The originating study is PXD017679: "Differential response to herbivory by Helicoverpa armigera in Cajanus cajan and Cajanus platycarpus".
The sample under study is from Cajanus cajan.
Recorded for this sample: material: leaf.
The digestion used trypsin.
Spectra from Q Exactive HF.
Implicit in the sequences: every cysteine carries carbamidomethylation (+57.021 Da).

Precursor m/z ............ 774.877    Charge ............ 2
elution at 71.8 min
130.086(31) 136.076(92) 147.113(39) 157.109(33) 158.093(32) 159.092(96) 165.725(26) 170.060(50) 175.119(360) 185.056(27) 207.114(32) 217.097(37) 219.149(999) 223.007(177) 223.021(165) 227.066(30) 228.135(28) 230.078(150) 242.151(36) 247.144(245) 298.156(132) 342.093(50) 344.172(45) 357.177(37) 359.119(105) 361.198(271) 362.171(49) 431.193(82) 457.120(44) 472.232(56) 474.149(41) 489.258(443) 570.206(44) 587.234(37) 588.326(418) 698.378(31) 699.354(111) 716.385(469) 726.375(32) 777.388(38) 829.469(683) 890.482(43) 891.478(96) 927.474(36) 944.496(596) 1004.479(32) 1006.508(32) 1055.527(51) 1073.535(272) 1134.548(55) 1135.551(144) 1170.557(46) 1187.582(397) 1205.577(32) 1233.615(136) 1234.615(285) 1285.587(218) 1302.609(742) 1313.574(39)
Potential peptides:
* FVDNEDLQVQWR: 99%
PTMs: none | Matched intensity: 77% | Backbone bonds with an ion: 10 of 11 | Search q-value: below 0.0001 | From protein: Alpha-1,4 glucan phosphorylase (KK1_022782, A0A151T017) | Protein positions: 656-667 | Order taken from the database: F1-V2
Assigned peaks: y1-H2O at 157.109; y1-NH3 at 158.093; immonium W at 159.092; y1 at 175.119; a2 at 219.149; int. QV at 228.135; int. DN at 230.078; int. LQ at 242.151; b2 at 247.144; y2-NH3 at 344.172; int. DLQ at 357.177; int. DNE at 359.119; y2 at 361.198; b3 at 362.171; y3-NH3 at 472.232; int. DNED at 474.149; y3 at 489.258; y4 at 588.326; y5-NH3 at 699.354; y5 at 716.385; y6 at 829.469; y7-NH3 at 927.474; y7 at 944.496; y8-H2O at 1055.527; y8 at 1073.535; y9 at 1187.582; y10-NH3 at 1285.587; y10 at 1302.609